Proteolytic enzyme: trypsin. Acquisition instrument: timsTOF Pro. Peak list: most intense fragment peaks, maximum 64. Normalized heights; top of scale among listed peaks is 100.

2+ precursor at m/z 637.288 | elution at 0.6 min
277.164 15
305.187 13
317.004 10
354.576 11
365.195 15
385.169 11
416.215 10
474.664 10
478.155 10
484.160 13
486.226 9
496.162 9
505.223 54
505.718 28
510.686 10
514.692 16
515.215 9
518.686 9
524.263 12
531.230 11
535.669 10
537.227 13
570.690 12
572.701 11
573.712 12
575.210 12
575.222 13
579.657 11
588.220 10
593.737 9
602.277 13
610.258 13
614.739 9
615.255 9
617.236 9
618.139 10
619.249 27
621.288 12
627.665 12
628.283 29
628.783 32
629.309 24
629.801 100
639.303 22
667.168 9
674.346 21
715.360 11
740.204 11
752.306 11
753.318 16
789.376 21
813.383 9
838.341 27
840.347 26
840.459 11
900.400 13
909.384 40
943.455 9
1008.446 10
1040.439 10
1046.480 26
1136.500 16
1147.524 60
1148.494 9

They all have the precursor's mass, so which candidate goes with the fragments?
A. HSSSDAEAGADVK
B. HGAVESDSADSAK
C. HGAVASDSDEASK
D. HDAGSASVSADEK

Selected: C, HGAVASDSDEASK.

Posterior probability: 99%
Fragment ions:
ion	m/z
y3	305.187
y8	838.341
y9	909.384
y10	1008.446
y12	1136.500
b4	365.195
b9	840.347
b11	1040.439
y4-H2O	416.215
y6-NH3	619.249
prec-H2O++	628.283
prec-NH3++	628.783